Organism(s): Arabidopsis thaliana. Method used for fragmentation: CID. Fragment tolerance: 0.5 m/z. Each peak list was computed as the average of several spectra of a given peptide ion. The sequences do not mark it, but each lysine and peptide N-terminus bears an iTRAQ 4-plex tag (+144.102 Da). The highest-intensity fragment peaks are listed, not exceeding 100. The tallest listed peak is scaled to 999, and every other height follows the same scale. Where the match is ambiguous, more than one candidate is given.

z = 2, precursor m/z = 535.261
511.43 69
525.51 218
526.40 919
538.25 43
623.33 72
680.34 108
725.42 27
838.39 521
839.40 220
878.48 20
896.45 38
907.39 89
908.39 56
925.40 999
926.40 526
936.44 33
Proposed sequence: SGGGYGGSQR [good]
Elemental formula: C40[13C]3H68N15[15N]O16
Taxon: Arabidopsis thaliana
Stretches of unproven order: G2-G6, S8-R10
Interpreted peaks: 838.39: y9; 623.33: b6; 680.34: b7; 878.48: b9-NH3; 538.25: a5; 526.40: precursor-H2O 2+; 839.40: y9 isotope